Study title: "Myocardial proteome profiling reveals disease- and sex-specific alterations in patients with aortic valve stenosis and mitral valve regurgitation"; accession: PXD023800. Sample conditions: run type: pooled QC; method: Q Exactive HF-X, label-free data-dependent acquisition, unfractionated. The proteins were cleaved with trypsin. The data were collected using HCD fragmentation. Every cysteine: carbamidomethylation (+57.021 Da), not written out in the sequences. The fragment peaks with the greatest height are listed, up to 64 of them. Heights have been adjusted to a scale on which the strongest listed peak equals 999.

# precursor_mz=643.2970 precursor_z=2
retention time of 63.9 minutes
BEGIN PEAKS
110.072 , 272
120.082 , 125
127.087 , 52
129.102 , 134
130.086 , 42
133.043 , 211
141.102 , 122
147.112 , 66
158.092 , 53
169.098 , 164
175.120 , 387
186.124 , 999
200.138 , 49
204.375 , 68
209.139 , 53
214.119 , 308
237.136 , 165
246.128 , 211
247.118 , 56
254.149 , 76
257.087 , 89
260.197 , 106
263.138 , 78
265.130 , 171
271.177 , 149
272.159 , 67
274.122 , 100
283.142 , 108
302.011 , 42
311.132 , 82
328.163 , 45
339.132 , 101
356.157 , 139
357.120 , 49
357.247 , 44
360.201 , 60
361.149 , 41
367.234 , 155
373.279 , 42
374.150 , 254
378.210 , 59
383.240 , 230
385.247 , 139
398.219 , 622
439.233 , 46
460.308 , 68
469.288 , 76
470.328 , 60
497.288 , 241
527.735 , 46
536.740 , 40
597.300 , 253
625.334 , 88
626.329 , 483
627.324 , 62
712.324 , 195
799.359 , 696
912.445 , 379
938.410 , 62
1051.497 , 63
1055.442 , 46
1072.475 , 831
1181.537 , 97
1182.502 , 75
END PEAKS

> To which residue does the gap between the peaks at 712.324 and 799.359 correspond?
The difference is 87.035, which corresponds to serine (S), residue mass 87.032.

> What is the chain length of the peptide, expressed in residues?
11 residues in total.

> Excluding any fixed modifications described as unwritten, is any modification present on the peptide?
None.

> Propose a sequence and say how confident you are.
NVCLSDSATYR (confident)

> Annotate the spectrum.
133.043 is Imm-C(cam), 158.092 is y1-NH3, 175.120 is y1, 186.124 is a2, 214.119 is b2, 246.128 is int(CL-CO), 274.122 is int(CL), 357.120 is b3-NH3, 374.150 is b3, 439.233 is y3, 527.735 is y9-H2O^2, 536.740 is y9^2, 597.300 is y5, 712.324 is y6, 799.359 is y7, 912.445 is y8, 1055.442 is y9-NH3, 1072.475 is y9